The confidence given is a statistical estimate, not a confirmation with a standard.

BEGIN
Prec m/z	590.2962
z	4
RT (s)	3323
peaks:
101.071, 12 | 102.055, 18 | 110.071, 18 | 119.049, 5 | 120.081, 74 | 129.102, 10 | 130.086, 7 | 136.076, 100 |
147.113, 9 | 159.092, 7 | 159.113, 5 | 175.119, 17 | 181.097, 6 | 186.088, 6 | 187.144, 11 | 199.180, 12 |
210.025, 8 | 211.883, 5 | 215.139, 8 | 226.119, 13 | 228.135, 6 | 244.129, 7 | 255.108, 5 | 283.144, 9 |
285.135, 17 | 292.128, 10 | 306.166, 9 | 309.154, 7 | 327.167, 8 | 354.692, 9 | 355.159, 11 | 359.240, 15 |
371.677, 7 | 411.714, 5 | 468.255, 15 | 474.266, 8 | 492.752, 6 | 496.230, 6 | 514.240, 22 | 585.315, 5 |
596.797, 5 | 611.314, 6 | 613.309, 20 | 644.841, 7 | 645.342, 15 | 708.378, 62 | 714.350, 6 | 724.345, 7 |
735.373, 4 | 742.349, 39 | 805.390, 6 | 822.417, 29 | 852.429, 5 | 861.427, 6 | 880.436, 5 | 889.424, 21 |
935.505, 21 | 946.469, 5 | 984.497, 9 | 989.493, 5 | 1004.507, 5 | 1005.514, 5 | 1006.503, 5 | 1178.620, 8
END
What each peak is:
m/z 136.076: Y immonium
m/z 120.081: F immonium
m/z 708.378: y6
m/z 742.349: b6
m/z 822.417: y7
m/z 514.240: b4
m/z 935.505: y8
m/z 889.424: b7
m/z 613.309: b5
m/z 102.055: E immonium
m/z 110.071: H immonium
m/z 175.119: y1
m/z 285.135: b2
m/z 468.255: y8++
m/z 359.240: y3
m/z 226.119: int. GSV-H2O
m/z 101.071: Q immonium
m/z 292.128: int. YQ
m/z 354.692: y6++
m/z 306.166: y5++
m/z 474.266: y4
m/z 1178.620: y11
m/z 644.841: y12-H2O++
m/z 244.129: int. GSV
m/z 371.677: b6++
m/z 724.345: b6-H2O
m/z 496.230: b4-H2O
m/z 228.135: int. QV
m/z 805.390: y7-NH3
m/z 186.088: int. QG
m/z 861.427: a7
m/z 585.315: a5
m/z 411.714: y7++
m/z 735.373: y13++
Suggested sequence: HFTQVEFYQGSVLNPHDLAR
Confidence: 0.99
Molecular formula: C107H156N30O31
Theoretical neutral mass: 2357.1553 Da
Share of listed intensity explained: 75%
Bond coverage: 13 of 19

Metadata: The study covers Mus musculus and Rattus norvegicus. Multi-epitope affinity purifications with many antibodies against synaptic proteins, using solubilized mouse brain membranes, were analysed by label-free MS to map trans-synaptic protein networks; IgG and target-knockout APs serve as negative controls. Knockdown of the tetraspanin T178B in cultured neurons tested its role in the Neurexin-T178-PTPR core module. Protease used: trypsin.